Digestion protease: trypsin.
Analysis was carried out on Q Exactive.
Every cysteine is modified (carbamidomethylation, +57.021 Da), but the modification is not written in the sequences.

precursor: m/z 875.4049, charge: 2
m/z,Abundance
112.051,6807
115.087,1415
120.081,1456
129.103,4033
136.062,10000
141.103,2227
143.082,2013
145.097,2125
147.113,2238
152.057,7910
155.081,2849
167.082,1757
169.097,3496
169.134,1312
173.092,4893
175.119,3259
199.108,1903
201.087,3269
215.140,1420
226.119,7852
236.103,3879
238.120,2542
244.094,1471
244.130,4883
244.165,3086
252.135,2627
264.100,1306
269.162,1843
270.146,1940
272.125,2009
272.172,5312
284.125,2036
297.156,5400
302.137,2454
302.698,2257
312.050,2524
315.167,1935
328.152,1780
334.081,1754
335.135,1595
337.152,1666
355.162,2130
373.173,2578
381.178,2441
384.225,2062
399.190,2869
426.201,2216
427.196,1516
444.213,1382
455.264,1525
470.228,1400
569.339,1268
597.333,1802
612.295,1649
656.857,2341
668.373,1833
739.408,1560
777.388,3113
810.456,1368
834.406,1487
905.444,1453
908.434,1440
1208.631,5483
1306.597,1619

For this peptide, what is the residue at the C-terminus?
Lysine, i.e. K.

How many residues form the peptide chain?
A total of 19 residues.

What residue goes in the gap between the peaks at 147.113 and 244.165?
The difference is 97.052, which corresponds to proline (P), residue mass 97.053.

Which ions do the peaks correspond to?
115.087 -> a2; 129.103 -> y1-H2O; 143.082 -> b2; 147.113 -> y1; 226.119 -> b3-H2O; 244.130 -> b3; 244.165 -> y2; 252.135 -> internal PAT-H2O; 270.146 -> internal PAT; 272.125 -> internal EAA; 284.125 -> internal TAE-H2O; 297.156 -> b4-H2O; 302.137 -> internal TAE; 315.167 -> b4; 373.173 -> internal ATAE; 384.225 -> y4-H3PO4; 399.190 -> internal TAEP; 426.201 -> b5-H2O; 444.213 -> b5; 455.264 -> y5-H3PO4; 470.228 -> internal PATEA; 597.333 -> y7-H3PO4; 612.295 -> b7; 668.373 -> y8-H3PO4; 739.408 -> y9-H3PO4; 810.456 -> y10-H3PO4; 908.434 -> y10; 1208.631 -> y14-H3PO4; 1306.597 -> y14

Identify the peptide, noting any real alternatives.
AATAEPATEAAAAAAAS[Phospho]PK
Chance of being right: 99%

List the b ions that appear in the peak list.
b2, b3, b4, b5 and b7.

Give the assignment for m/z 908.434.
That peak, m/z 908.434, is y10: the last 10 residues (AAAAAAASPK), charge 1+.

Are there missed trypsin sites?
None were missed.